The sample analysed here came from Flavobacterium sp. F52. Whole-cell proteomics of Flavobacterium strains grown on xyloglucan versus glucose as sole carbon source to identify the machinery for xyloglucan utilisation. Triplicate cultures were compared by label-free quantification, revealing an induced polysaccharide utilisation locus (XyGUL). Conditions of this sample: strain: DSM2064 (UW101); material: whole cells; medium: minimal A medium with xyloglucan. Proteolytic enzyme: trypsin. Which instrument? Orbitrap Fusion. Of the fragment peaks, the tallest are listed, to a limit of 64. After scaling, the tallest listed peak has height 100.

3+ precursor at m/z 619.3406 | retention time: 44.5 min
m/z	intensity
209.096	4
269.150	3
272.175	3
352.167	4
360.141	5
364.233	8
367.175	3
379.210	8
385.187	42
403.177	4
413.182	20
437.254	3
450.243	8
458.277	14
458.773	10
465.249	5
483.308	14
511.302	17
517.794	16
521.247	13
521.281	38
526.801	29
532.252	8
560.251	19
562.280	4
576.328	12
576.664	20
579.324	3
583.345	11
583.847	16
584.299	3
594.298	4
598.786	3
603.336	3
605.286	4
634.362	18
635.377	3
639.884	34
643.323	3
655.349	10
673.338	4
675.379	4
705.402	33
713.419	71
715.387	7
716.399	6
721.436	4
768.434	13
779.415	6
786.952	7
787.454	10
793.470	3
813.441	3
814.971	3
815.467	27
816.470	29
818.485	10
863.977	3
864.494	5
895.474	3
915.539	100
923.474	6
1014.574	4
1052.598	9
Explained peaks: 379.210 (y(3)), 450.243 (y(4)), 521.281 (y(5)), 634.362 (y(6)), 705.402 (y(7)), 818.485 (y(8)), 915.539 (y(9)), 458.277 (y(9)²⁺), 1052.598 (y(10)), 526.801 (y(10)²⁺), 583.345 (y(11)²⁺), 639.884 (y(12)²⁺), 713.419 (y(13)²⁺), 786.952 (y(14)²⁺), 815.467 (y(15)²⁺), 863.977 (y(16)²⁺), 576.328 (y(16)³⁺), 413.182 (b(4)-H2O), 560.251 (b(5)-H2O), 673.338 (b(6)-H2O), 923.474 (b(8)-H2O), 364.233 (int LLH), 465.249 (int GFFL), 511.302 (int FLLH), 675.379 (int PGFFLL), 576.664 (y(16)³⁺ M+1), 583.847 (y(11)²⁺ M+1), 787.454 (y(14)²⁺ M+1)
Sequence: EPGFFLLHPLAIAAFGR
Match confidence: 99%
Error: -7.8 ppm | Bond coverage: 14 of 16 | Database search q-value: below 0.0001 | Observed mass: 1855.000 Da | Order not fixed by the main ion series: F15-R17